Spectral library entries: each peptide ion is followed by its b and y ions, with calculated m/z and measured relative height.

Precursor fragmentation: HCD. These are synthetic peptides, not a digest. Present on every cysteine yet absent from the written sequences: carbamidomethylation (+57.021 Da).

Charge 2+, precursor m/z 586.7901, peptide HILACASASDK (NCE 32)
147.113 [0.088] y1
251.150 [0.781] b2
262.140 [0.072] y2
298.155 [0.004] b5^2
333.673 [0.005] b6^2
349.172 [0.115] y3
364.234 [0.089] b3
377.189 [0.010] b7^2
420.209 [0.076] y4
435.271 [0.054] b4
456.224 [0.002] b9^2
507.241 [0.100] y5
518.261 [0.007] y10^2
578.278 [0.114] y6
595.302 [0.030] b5
666.339 [0.035] b6
738.309 [0.128] y7
753.371 [0.027] b7
809.346 [0.263] y8
824.408 [0.022] b8
911.440 [0.018] b9
922.430 [1.000] y9
1026.467 [0.036] b10
1035.514 [0.198] y10

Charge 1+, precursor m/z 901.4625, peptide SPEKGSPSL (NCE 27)
185.092 [0.065] b2
314.135 [0.131] b3
316.187 [0.054] y3
442.230 [0.276] b4
499.251 [0.233] b5
586.283 [1.000] b6
588.335 [0.263] y6
683.336 [0.063] b7
717.378 [0.075] y7
770.368 [0.108] b8
814.430 [0.041] y8

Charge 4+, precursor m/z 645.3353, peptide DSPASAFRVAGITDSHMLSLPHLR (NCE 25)
175.119 [0.082] y1
203.066 [0.203] b2
261.661 [0.035] y4^2
371.156 [0.047] b4
522.315 [0.118] y4
530.265 [0.038] b11^2
586.807 [0.050] b12^2
595.827 [0.171] y10^2
637.330 [0.084] b13^2
653.340 [0.040] y11^2
684.039 [0.115] y18^3
703.864 [0.027] y12^2
707.718 [0.145] y19^3
722.431 [0.055] y6
736.728 [0.422] y20^3
760.406 [0.324] y13^2
760.407 [0.324] y21^3
764.379 [0.030] b22^3
788.917 [0.120] y14^2
792.758 [1.000] y22^3
821.769 [0.038] y23^3
824.435 [0.078] y15^2
873.970 [0.067] y16^2

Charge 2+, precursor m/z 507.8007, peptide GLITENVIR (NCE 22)
171.113 [0.204] b2
175.119 [0.069] y1
284.197 [0.237] b3
288.203 [0.067] y2
315.682 [0.002] y5^2
366.206 [0.037] y6^2
385.245 [0.097] b4
387.271 [0.027] y3
422.748 [0.604] y7^2
479.290 [0.011] y8^2
501.314 [0.136] y4
514.287 [0.018] b5
628.330 [0.005] b6
630.357 [0.260] y5
727.398 [0.025] b7
731.405 [1.000] y6
840.483 [0.013] b8
844.489 [0.293] y7